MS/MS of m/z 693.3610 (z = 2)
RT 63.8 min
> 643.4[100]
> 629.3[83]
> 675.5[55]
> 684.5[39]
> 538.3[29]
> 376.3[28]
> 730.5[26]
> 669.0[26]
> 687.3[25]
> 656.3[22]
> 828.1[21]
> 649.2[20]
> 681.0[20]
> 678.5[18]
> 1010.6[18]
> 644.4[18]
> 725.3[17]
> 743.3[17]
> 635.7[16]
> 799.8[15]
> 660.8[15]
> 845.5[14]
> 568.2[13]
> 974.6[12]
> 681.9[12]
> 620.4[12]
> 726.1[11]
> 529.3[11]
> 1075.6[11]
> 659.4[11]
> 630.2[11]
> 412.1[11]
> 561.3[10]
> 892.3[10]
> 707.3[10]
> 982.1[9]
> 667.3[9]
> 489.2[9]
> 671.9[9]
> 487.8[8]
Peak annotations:
376.3: y1 +K[+229.1629]
489.2: y2 +L
643.4: y4 +PG
730.5: y5 +S
845.5: y6 +D
974.6: y7 +E
487.8: y7 2+
1075.6: y8 +T
538.3: y8 2+
412.1: b3 +FYT
656.3: b5 +ED
743.3: b6 +S
1010.6: b9 +PGL
725.3: b6-H2O
529.3: y3-NH3 or y8-H2O 2+
684.5: precursor-H2O 2+
644.4: y4 13C
Top hit: FYTEDSPGLK[+229.1629]
Match probability: 99%
Monoisotopic mass: 1384.7077 Da | Precursor error: -0.2 ppm | Explained intensity: 47% | Protein: Protein transport protein Sec61 subunit beta (SEC61B, P60468) | Protein positions: 58-67

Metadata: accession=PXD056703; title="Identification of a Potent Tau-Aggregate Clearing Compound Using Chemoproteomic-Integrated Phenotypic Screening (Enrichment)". The analysed material came from Homo sapiens. Conditions of this sample: strain: SH-SY5Y; material: cell lysate; extract: streptavidin enrichment of probe-labelled proteins. Protease: trypsin. Instrument: Orbitrap Fusion Lumos (fragmentation by CID). The fragment scans are low resolution (about ±0.5 m/z).